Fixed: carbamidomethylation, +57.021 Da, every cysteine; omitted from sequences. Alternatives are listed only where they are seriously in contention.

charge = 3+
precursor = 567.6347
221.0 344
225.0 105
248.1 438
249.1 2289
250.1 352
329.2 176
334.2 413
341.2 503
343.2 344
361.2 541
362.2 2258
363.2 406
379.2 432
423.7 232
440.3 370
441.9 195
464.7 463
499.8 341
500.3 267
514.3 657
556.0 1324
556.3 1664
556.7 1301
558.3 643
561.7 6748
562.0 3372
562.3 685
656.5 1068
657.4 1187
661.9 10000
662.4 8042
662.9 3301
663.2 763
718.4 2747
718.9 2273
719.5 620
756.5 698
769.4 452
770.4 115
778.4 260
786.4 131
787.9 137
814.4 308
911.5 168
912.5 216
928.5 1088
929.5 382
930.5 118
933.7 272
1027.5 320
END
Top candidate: QHIPVVVNENMVGHK - very high, 99%
Modifications: none
Formula: C74H121N23O21S
Precursor error: -0.3 ppm
Bonds covered: 7 of 14
Protein's organism: Acidithiobacillus caldus
Assigned peaks: {"b2-H2O": 248.1, "b2-NH3": 249.1, "y3": 341.2, "b3-H2O": 361.2, "b3-NH3": 362.2, "b3-NH3 isotope": 363.2, "b3": 379.2, "y4": 440.3, "y8++": 464.7, "b9-H2O++": 499.8, "y9++": 514.3, "b10-H2O++": 556.7, "b5-NH3": 558.3, "precursor-H2O+++": 561.7, "b6-H2O": 656.5, "b6-NH3": 657.4, "y12++": 661.9, "y13++": 718.4, "b7-NH3": 756.5, "y7": 814.4, "y8": 928.5, "y8 isotope": 929.5, "y9": 1027.5}

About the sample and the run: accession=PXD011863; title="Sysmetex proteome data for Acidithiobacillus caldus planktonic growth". The sample analysed here came from Acidithiobacillus caldus. Proteins were cut into peptides with trypsin. Run on LTQ Orbitrap Elite. Expect fragment mass errors of up to 0.5 m/z.